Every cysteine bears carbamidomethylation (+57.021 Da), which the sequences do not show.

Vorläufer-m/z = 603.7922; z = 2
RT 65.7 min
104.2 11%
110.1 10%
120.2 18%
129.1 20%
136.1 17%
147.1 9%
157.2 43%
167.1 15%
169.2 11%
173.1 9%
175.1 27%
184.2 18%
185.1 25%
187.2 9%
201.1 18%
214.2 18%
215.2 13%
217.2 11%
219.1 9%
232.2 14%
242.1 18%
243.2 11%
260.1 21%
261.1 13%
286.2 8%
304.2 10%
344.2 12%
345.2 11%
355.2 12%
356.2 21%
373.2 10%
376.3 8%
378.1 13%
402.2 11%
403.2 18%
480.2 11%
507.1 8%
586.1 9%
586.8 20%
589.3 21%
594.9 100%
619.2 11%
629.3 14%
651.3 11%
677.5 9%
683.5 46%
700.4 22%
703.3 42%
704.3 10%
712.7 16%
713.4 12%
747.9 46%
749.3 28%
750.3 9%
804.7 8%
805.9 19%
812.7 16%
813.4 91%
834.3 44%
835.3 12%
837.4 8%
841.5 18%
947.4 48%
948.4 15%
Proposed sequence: QMLMNWVER
Estimated confidence: 99%
Mods: none; Formula: C52H83N15O14S2; Calculated mass: 1205.5685 Da; Precursor error: +1.1 ppm; Observed mass: 1205.570 Da
Explained peaks: y1 175.1; y2 304.2; y3 403.2; y4 589.3; y5 703.3; y6 834.3; y7 947.4; b2 260.1; b3 373.2; y1-H2O 157.2; b2-H2O 242.1; b3-H2O 355.2; b3-NH3 356.2; precursor-H2O++ 594.9; imm. M 104.2; y5 isotope 704.3; y6 isotope 835.3; y7 isotope 948.4

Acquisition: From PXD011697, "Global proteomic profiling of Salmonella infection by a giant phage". Species of origin: Salmonella phage SPN3US. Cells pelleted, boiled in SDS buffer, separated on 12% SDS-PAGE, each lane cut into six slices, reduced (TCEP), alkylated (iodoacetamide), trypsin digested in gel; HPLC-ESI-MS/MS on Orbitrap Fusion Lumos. The sample: material: cells; medium: M9CA medium with glucose. Peptides were produced with trypsin as the protease. Instrument: Orbitrap Fusion Lumos. Fragment m/z values are accurate only to about 0.5.